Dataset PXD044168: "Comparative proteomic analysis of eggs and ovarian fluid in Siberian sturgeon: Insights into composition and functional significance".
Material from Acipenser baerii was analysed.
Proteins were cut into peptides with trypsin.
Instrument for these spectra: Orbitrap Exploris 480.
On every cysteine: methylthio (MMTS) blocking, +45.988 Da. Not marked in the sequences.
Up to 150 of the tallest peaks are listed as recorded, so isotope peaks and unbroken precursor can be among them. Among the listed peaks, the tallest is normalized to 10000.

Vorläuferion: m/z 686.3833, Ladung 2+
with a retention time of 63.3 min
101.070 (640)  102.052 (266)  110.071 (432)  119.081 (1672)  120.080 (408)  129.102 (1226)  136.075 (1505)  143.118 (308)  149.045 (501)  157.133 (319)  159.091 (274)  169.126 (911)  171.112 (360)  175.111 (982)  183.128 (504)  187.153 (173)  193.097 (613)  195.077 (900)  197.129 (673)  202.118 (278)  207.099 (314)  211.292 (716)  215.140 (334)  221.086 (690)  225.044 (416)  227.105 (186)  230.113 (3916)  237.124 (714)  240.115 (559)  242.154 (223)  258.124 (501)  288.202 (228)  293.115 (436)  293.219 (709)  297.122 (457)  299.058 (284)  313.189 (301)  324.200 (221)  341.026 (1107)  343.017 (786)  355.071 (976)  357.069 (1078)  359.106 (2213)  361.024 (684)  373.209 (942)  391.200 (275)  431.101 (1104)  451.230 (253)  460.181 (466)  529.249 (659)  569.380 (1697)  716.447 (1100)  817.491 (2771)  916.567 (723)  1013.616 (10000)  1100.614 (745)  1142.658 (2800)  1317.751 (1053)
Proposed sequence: TQEPVTFPALLR 99%
Calculated mass: 1370.7558 Da
Mass error: -2.7 ppm
Explained intensity: 46%
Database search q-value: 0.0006
Neutral mass: 1370.752 Da
Stretches of unproven order: T1-Q2, P8-L10, L11-R12
Matched peaks: [(288.202, "y2"), (569.380, "y5"), (716.447, "y6"), (817.491, "y7"), (916.567, "y8"), (1013.616, "y9"), (1142.658, "y10"), (230.113, "b2"), (202.118, "a2"), (197.129, "int. PV"), (227.105, "int. EP"), (101.070, "immonium Q"), (120.080, "immonium F")]